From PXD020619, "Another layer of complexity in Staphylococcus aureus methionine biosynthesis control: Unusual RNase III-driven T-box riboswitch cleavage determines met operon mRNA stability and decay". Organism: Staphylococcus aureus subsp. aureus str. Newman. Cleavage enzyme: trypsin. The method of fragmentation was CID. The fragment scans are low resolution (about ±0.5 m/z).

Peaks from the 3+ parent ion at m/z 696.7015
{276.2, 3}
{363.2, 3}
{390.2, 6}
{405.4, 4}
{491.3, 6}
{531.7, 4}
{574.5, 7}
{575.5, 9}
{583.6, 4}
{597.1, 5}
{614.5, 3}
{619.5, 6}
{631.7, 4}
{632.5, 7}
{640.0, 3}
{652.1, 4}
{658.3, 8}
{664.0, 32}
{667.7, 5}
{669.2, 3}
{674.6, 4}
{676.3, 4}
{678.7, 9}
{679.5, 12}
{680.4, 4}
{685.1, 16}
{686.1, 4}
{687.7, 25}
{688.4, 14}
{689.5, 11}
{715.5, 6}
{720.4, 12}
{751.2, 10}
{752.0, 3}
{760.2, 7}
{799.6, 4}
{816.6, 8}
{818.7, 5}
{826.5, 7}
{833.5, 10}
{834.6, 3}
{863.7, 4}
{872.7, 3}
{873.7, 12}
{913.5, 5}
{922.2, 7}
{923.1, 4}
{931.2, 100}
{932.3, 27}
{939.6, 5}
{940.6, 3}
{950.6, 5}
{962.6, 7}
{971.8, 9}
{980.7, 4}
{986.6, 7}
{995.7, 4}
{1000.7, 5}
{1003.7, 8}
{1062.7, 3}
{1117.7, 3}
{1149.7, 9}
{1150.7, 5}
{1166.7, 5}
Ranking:
1) VKDNLQQISTQINDKSEK (prob. 0.99)
Formula: C87H150N26O33
Theoretical neutral mass: 2087.0859 Da
Precursor error: -1.5 ppm
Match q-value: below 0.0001
Source protein: Pyridoxal phosphate homeostasis protein (NWMN_1098, A0A0H3K8A7)
Assignments: 931.2 -> y16(2+), 664.0 -> y17(3+), 685.1 -> b12(2+), 873.7 -> y15(2+), 720.4 -> y6, 833.5 -> y7, 971.8 -> b17(2+), 1149.7 -> y10, 575.5 -> y10(2+), 816.6 -> y14(2+), 826.5 -> b7, 760.2 -> y13(2+), 491.3 -> y4, 939.6 -> b8, 1150.7 -> y10 isotope, 799.6 -> b14(2+), 863.7 -> b15(2+), 363.2 -> y3, 834.6 -> y7 isotope, 1062.7 -> y9, 276.2 -> y2, 940.6 -> b8 isotope